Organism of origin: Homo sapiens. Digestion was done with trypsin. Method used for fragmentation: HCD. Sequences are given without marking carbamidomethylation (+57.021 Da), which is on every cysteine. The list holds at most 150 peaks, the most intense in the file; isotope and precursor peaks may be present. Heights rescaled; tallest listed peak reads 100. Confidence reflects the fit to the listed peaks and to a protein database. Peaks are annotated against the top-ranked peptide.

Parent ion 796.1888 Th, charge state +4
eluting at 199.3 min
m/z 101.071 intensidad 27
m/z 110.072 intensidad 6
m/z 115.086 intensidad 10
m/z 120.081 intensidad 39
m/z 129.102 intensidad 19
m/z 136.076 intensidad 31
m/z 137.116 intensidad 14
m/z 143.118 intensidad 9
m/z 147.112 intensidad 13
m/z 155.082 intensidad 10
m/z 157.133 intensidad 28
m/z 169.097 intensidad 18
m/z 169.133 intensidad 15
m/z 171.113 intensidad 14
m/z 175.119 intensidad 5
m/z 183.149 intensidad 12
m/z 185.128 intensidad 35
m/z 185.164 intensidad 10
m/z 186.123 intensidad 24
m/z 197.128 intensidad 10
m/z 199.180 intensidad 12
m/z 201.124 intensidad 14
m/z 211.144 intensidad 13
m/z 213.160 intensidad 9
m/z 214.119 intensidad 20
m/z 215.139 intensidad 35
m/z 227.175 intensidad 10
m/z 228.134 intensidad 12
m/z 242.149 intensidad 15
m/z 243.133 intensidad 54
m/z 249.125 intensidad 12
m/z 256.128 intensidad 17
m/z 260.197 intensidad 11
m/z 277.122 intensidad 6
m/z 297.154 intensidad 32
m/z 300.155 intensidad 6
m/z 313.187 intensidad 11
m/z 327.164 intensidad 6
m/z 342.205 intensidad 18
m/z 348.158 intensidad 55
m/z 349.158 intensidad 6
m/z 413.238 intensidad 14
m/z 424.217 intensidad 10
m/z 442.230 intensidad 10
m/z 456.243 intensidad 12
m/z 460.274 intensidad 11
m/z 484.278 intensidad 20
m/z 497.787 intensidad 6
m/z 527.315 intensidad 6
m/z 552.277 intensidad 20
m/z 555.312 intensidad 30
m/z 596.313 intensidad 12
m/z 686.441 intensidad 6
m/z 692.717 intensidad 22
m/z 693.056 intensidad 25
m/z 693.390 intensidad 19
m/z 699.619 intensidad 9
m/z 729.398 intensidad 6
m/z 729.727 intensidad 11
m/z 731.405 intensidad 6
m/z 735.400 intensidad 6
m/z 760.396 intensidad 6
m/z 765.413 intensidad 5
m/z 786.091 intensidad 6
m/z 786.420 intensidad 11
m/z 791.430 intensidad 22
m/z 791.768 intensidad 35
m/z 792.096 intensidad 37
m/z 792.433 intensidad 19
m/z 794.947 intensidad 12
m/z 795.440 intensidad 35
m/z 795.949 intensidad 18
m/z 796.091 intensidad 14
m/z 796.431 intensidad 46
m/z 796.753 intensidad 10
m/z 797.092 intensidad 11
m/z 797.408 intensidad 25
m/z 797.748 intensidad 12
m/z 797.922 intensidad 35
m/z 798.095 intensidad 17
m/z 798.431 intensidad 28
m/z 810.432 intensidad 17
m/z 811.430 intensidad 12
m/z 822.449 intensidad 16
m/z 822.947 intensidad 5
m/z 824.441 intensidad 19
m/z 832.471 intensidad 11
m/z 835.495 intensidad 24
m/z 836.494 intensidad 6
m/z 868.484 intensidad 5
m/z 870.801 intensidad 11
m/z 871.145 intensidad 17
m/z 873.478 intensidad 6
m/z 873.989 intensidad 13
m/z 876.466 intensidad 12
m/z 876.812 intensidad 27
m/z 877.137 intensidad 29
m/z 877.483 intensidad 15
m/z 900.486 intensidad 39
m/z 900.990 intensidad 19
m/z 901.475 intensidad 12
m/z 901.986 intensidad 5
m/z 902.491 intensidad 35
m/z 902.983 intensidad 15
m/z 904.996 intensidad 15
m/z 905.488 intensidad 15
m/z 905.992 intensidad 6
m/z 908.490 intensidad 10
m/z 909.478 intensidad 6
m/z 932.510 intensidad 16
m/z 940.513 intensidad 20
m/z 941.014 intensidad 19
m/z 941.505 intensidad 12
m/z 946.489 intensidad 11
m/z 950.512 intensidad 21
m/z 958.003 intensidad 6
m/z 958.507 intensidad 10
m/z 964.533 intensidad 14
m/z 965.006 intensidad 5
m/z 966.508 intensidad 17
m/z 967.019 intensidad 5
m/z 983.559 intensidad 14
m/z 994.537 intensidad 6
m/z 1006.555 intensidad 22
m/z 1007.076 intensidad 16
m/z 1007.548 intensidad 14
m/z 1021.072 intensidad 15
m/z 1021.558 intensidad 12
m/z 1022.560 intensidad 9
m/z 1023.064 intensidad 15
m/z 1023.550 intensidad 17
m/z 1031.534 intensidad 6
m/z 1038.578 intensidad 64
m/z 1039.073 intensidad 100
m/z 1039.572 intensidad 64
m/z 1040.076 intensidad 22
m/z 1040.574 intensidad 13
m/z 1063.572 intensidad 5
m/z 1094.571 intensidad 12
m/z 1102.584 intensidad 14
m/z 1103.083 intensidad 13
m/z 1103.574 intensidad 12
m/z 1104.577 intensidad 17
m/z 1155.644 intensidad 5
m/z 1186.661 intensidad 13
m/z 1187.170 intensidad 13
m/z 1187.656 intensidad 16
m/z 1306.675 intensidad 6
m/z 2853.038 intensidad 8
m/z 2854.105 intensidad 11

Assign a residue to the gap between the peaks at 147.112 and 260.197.
gap=113.085; residue=leucine or isoleucine (L/I); residue mass=113.084

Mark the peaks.
101.07 immonium Q, 120.08 immonium F, 129.10 y1-H2O, 147.11 y1, 214.12 int AAA, 215.14 a2, 242.15 int VAA, 243.13 b2, 256.13 int PGT, 260.20 y2, 297.15 int PAQ, 300.16 int EVA, 313.19 int VAAA, 327.16 int APGT, 342.21 b3, 348.16 int M[Oxidation]SL, 349.16 int M[Oxidation]SL iso1, 413.24 b4, 424.22 int PGTPA, 460.27 y4, 484.28 b5, 527.32 a6, 552.28 int PGTPAQ, 555.31 b6, 686.44 y6, 692.72 y19+++, 693.06 y19+++ iso1, 693.39 y19+++ iso2, 731.41 y13++, 735.40 y20+++, 791.43 y22+++, 791.77 y22+++ iso1, 792.10 y22+++ iso2, 792.43 y22+++ iso3, 810.43 b9, 811.43 b9 iso1, 876.47 y25+++, 905.00 y16++, 940.51 y17++, 941.01 y17++ iso1, 1023.55 y30+++, 1038.58 y19++, 1039.07 y19++ iso1, 1039.57 y19++ iso2, 1040.08 y19++ iso3, 1102.58 y20++, 1103.08 y20++ iso1, 1186.66 y22++, 1187.17 y22++ iso1

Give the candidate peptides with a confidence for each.
LEVAAAPGTPAQPVAM[Oxidation]SLSADKFQVLLAELK [0.99]